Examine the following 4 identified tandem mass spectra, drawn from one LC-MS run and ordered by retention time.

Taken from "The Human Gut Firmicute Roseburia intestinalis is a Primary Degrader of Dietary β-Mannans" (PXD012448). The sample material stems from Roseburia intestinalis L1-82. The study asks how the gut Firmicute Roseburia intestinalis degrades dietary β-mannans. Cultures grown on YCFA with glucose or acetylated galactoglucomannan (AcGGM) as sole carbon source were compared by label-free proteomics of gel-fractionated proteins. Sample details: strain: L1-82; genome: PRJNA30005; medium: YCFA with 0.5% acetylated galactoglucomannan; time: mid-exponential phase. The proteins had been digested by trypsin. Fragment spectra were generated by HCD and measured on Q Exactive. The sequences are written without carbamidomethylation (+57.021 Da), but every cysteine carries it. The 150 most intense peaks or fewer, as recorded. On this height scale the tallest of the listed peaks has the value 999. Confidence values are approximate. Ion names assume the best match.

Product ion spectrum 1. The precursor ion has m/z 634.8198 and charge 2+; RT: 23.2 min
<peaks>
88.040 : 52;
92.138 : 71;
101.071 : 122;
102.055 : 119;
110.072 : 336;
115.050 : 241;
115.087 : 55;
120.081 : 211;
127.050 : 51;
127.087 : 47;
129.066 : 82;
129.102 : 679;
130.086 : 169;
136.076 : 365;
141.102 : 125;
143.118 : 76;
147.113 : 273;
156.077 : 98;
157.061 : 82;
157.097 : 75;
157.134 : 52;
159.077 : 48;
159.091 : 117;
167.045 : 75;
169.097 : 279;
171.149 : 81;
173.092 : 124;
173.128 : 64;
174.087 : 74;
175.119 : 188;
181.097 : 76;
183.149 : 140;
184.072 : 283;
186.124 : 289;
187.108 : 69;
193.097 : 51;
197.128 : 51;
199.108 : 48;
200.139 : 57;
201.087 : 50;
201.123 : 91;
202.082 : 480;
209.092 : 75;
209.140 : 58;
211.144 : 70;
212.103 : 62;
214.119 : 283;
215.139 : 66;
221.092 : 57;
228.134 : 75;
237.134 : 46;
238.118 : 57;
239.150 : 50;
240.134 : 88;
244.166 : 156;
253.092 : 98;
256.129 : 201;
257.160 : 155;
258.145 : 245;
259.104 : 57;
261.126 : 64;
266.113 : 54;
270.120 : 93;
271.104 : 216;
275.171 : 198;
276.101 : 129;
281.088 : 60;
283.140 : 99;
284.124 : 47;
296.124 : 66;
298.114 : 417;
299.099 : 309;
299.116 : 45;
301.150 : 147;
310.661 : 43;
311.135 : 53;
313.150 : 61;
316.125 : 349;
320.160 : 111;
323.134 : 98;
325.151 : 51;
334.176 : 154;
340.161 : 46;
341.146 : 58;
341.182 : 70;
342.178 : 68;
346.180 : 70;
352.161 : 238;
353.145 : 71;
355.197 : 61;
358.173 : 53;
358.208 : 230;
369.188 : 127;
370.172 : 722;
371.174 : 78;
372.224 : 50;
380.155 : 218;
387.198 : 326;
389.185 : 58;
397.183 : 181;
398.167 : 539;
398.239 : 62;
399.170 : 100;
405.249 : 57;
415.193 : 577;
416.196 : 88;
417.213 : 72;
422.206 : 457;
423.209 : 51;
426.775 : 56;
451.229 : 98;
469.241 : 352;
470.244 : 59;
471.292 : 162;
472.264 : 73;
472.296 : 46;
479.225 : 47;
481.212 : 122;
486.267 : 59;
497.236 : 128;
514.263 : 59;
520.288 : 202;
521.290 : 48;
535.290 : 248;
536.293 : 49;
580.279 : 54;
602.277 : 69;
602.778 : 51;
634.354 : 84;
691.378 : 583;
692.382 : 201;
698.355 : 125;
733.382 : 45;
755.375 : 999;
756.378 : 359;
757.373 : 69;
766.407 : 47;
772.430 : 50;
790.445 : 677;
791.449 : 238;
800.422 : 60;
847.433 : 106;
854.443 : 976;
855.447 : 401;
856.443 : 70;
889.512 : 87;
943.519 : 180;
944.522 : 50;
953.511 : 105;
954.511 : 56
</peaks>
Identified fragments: y1 147.113, y2 275.171, y3 422.206, y4 535.290, y5 698.355, y6 755.375, y7 854.443, y8 953.511, b2 115.050, b3 202.082, b4 316.125, b5 415.193, b6 514.263, b9 847.433, y1-H2O 129.102, y1-NH3 130.086, y2-H2O 257.160, y2-NH3 258.145, y3-CH4SO 358.208, y4-CH4SO 471.292, y5-CH4SO 634.354, y6-CH4SO 691.378, y7-CH4SO 790.445, y8-CH4SO 889.512, b3-H2O 184.072, b4-H2O 298.114, b4-NH3 299.099, b5-H2O 397.183, b5-NH3 398.167, b6-NH3 497.236, a3 174.087, a5 387.198, a6 486.267, int VG 157.097, int NV-CO 186.124, int GY-CO 193.097, int NV 214.119, int GY 221.092, int GSN 259.104, int LM(ox) 261.126, int M(ox)Q 276.101, int SNV-H2O 283.140, int SNV 301.150, int VGY 320.160, int GYL 334.176, int GSNV 358.173, int LM(ox)Q 389.185, int GYLM(ox) 481.212, Q immonium 101.071, Y immonium 136.076, b4-H2O isotope 299.116, b5-NH3 isotope 399.170, b5 isotope 416.196, y3 isotope 423.209, y4-CH4SO isotope 472.296, y4 isotope 536.293, y6-CH4SO isotope 692.382, y6 isotope 756.378, y7-CH4SO isotope 791.449, y7 isotope 855.447, y7 2nd isotope 856.443, y8 isotope 954.511
Proposed sequence: GGSNVVGYLM(ox)QK (very strong)
Theoretical neutral mass: 1267.6231 Da
Precursor error: +1.6 ppm
Share of listed intensity explained: 63%
Taxon: Roseburia intestinalis

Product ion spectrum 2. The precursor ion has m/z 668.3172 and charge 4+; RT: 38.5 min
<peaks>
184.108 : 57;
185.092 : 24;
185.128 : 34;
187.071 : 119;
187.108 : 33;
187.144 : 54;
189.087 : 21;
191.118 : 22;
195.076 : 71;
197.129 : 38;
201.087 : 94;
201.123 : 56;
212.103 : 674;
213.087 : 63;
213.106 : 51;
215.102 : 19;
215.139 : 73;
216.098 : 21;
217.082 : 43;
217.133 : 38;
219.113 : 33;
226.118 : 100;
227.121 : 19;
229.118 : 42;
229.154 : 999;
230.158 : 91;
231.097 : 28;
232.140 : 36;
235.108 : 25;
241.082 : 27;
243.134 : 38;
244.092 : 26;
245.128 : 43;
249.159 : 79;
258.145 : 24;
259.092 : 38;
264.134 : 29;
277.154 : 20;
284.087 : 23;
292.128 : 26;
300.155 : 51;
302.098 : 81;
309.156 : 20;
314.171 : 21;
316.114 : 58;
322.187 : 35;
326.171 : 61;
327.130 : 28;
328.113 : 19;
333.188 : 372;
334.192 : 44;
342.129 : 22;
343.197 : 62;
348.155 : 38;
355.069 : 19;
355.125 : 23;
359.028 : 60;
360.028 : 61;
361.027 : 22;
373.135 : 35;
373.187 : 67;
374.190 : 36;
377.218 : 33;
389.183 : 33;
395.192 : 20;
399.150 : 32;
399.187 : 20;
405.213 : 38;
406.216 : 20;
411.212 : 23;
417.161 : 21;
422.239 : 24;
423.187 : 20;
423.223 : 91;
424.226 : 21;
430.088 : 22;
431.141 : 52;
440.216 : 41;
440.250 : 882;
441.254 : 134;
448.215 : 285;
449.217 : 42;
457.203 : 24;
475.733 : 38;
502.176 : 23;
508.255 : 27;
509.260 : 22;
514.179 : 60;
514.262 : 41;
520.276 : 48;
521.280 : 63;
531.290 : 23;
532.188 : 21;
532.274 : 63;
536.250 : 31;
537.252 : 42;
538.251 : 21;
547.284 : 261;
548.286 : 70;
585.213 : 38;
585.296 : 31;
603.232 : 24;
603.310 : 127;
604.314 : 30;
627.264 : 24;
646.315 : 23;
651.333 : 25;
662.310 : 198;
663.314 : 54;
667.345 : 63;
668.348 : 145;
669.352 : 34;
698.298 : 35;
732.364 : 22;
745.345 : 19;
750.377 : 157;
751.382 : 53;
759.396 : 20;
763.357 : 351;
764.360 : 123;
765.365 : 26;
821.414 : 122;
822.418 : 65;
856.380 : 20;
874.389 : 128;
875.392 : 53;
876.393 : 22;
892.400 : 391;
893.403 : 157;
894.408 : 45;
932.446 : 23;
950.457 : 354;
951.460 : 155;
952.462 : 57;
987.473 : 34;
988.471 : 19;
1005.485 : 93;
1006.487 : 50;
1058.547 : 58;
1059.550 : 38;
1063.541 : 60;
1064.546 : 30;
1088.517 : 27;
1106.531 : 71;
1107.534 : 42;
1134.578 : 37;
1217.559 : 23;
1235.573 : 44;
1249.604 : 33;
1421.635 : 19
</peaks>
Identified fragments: y2 232.140, y3 333.188, y4 448.215, y5 547.284, y6 662.310, y7 763.357, y8 892.400, y9 1005.485, y10 1106.531, y11 1235.573, y13 1421.635, b5 532.274, b6 603.310, b7 750.377, b8 821.414, b8²⁺ 411.212, b9 950.457, b9²⁺ 475.733, b10 1063.541, b11 1134.578, b12 1249.604, y4-NH3²⁺ 216.098, y7-H2O 745.345, y8-H2O 874.389, y9-H2O 987.473, y10-H2O 1088.517, y11-H2O 1217.559, b3-NH3 300.155, b5-H2O 514.262, b6-H2O 585.296, b7-H2O 732.364, b9-H2O 932.446, int ADG 244.092, int DGE-H2O 284.087, int DGE 302.098, int AEL 314.171, int GEE 316.114, int FAE 348.155, int ADGE 373.135, int GEET 417.161, int DGEE 431.141, y3 isotope 334.192, y4 isotope 449.217, y5 isotope 548.286, b6 isotope 604.314, y6 isotope 663.314, b7 isotope 751.382, y7 isotope 764.360, y7 2nd isotope 765.365, b8 isotope 822.418, y8-H2O isotope 875.392, y8-H2O 2nd isotope 876.393, y8 isotope 893.403, y8 2nd isotope 894.408, b9 isotope 951.460, b9 2nd isotope 952.462, y9-H2O isotope 988.471, y9 isotope 1006.487, b10 isotope 1064.546, y10 isotope 1107.534
Proposed sequence: KSTNTAFAELADGEETIETDVDTGR (very strong)
Theoretical neutral mass: 2669.2304 Da
Precursor error: +3.5 ppm
Share of listed intensity explained: 45%
Taxon: Roseburia intestinalis
Probable co-eluting peptide: YLGELLDAGVER [z=2] - b2 277.154, y5 531.290, y6 646.315, y7 759.396, y10 1058.547

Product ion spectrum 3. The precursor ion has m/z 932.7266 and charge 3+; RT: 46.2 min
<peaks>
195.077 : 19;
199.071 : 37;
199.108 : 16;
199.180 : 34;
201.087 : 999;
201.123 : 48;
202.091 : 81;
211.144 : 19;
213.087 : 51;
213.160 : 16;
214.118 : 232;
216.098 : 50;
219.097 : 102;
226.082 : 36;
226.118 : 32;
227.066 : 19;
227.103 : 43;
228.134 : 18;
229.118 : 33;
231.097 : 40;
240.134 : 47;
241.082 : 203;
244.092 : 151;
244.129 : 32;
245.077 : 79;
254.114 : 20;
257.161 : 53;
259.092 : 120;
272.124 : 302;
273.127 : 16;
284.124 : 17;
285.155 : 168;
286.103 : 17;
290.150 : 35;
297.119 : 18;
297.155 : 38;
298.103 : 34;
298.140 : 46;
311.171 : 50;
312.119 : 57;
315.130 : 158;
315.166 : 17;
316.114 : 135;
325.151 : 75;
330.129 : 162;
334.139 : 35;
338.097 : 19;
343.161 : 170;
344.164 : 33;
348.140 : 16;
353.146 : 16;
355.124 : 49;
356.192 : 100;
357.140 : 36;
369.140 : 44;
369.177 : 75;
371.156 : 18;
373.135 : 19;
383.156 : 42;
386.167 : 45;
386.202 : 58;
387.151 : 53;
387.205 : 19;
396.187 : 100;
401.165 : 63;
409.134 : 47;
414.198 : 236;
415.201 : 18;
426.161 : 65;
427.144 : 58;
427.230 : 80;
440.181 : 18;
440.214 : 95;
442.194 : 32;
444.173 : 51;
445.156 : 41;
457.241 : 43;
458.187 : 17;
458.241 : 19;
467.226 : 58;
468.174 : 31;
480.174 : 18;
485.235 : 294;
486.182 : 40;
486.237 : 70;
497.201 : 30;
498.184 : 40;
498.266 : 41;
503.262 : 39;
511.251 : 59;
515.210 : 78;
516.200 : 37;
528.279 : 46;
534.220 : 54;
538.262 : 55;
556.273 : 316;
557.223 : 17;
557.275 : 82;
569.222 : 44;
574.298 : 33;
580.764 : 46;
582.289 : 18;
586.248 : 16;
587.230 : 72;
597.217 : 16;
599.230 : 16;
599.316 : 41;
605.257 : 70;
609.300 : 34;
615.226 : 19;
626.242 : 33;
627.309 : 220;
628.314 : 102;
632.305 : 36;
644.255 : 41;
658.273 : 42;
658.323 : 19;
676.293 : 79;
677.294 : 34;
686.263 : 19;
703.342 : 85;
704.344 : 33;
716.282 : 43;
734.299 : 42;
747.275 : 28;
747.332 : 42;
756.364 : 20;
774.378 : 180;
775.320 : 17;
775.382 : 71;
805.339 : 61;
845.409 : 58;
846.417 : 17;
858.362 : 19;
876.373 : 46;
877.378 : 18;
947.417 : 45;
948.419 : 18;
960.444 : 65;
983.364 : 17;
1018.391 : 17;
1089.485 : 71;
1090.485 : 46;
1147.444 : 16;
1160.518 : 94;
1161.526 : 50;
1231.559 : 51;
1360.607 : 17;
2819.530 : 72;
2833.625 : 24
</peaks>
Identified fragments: y2 219.097, y3 348.140, b3 214.118, b4 285.155, b5 414.198, b6 485.235, b7 556.273, b8 627.309, b9 774.378, b10 845.409, b11 960.444, b12 1089.485, b13 1160.518, b14 1231.559, b15 1360.607, y2-H2O 201.087, y3-H2O 330.129, y4-H2O 401.165, b5-H2O 396.187, b6-H2O 467.226, b7-H2O 538.262, b8-H2O 609.300, b9-H2O 756.364, a4 257.161, a5 386.202, a6 457.241, a7 528.279, a8 599.316, int EN-CO 216.098, int EN-H2O 226.082, int DE-H2O 227.066, int EE-CO 231.097, int EE-H2O 241.082, int EN 244.092, int DE 245.077, int AAE-H2O 254.114, int EE 259.092, int AAE 272.124, int AAF 290.150, int AEN-H2O 297.119, int ADE-H2O 298.103, int AEN 315.130, int ADE 316.114, int FAD 334.139, int AAAE 343.161, int ENE-H2O 355.124, int ENE 373.135, int NEAA 386.167, int ADEA 387.151, int AENE 444.173, int EAED 445.156, y2-H2O isotope 202.091, int AAE isotope 273.127, int AAAE isotope 344.164, a5 isotope 387.205, b5 isotope 415.201, a6 isotope 458.241, b6 isotope 486.237, b7 isotope 557.275, b8 isotope 628.314, b9 isotope 775.382, b10 isotope 846.417, b12 isotope 1090.485, b13 isotope 1161.526
Proposed sequence: AAAAEAAAFADEAAEAEDSTAENEAAEEA (strong)
Theoretical neutral mass: 2795.1530 Da
Precursor error: +1.8 ppm
Share of listed intensity explained: 66%
Taxon: Roseburia intestinalis

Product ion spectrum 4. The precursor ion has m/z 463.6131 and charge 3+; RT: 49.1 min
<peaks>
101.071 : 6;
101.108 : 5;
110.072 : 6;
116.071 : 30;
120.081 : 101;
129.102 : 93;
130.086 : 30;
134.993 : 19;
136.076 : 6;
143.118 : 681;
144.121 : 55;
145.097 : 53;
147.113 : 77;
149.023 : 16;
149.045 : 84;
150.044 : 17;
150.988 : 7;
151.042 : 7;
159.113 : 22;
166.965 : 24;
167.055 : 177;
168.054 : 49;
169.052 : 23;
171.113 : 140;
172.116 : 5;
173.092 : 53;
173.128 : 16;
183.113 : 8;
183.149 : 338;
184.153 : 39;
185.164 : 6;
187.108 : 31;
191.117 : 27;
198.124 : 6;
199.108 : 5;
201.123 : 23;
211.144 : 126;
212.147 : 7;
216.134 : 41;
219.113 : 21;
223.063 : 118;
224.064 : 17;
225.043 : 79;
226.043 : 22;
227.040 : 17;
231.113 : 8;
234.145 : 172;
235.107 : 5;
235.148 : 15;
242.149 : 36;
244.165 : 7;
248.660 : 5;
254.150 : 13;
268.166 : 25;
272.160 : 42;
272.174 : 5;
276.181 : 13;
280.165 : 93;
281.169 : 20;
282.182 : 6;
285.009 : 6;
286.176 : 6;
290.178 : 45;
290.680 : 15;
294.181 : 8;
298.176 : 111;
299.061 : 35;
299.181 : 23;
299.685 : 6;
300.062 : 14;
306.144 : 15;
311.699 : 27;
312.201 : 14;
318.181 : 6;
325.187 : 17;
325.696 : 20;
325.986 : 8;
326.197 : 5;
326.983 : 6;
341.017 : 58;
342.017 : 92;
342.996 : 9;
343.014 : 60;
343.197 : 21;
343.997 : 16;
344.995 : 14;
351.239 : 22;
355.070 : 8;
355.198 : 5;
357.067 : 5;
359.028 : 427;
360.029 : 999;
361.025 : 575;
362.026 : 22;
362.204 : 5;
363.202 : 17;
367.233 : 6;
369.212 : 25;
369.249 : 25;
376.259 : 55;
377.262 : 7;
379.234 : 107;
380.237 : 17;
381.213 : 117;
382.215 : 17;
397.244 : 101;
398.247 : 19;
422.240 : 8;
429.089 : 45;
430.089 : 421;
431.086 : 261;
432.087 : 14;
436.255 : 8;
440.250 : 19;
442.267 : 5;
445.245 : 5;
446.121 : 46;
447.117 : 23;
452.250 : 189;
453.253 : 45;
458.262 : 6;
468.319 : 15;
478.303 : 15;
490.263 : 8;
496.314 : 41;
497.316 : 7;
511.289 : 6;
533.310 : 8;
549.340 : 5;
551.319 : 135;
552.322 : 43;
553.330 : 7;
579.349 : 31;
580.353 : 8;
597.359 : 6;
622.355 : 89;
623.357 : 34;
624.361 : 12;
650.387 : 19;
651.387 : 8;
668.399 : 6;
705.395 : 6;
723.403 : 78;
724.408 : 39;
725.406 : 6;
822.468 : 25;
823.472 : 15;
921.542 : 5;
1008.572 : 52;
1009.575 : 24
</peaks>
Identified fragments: y1 147.113, y2 234.145, y3 381.213, y4 452.250, y5 551.319, y6 622.355, y7 723.403, y7²⁺ 362.204, y8 822.468, y9 921.542, y10 1008.572, b2 171.113, b3 268.166, y1-H2O 129.102, y1-NH3 130.086, y2-H2O 216.134, y3-H2O 363.202, y5-H2O 533.310, y7-H2O 705.395, b6-H2O 549.340, a2 143.118, int AVA 242.149, int VTA-H2O 254.150, int VTA 272.160, int PIS-H2O 280.165, int SVV 286.176, int PIS 298.176, int AFS 306.144, int VAF 318.181, int TAVA 343.197, int PISV 397.244, int PISVV 496.314, int PISVVT 597.359, K immonium 101.108, F immonium 120.081, a2 isotope 144.121, b2 isotope 172.116, y2 isotope 235.148, int PIS-H2O isotope 281.169, int PIS isotope 299.181, y3 isotope 382.215, int PISV isotope 398.247, y4 isotope 453.253, int PISVV isotope 497.316, y5 isotope 552.322, y5 2nd isotope 553.330, y6 isotope 623.357, y6 2nd isotope 624.361, y7 isotope 724.408, y7 2nd isotope 725.406, y8 isotope 823.472, y10 isotope 1009.575
Proposed sequence: GIPISVVTAVAFSK (very strong)
Theoretical neutral mass: 1387.8075 Da
Precursor error: +7.2 ppm
Share of listed intensity explained: 36%